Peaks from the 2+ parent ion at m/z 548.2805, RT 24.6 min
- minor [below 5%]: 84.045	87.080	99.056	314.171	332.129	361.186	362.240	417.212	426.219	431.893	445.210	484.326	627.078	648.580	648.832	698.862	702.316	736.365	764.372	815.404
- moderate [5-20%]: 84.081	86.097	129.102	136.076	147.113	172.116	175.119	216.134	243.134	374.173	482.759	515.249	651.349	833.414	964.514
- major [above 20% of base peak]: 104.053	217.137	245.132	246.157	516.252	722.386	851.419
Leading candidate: MLEAMGTSKK
Reliability: 99%
Chemical formula: C45H82N12O15S2
Mass error: +0.0 ppm
Explained intensity: 55%
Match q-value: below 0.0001
Protein match: Protein FAM32A (Fam32a, Q9CR80)
Observed mass: 1094.546 Da
Order taken from the database: M5-T7, S8-K9
Fragment assignments:
- immonium E-H2O, 84.045
- immonium K-NH3, 84.081
- immonium L/I, 86.097
- immonium M, 104.053
- y1-H2O, 129.102
- y1, 147.113
- internal-SK, 216.134
- a2, 217.137
- internal-LE, 243.134
- b2, 245.132
- internal-LEA, 314.171
- internal-EAM, 332.129
- y3, 362.240
- b3, 374.173
- y8-H2O 2+, 417.212
- y8 2+, 426.219
- b4, 445.210
- y9 2+, 482.759
- y6, 651.349
- y7, 722.386
- y8-H2O, 833.414
- y9, 964.514

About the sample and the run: Taxon: Mus musculus. The sample: material: nuclear extract; extract: GFP-trap immunoprecipitate. The protease here was trypsin. Fragmentation was carried out by HCD, with Q Exactive HF-X as the instrument.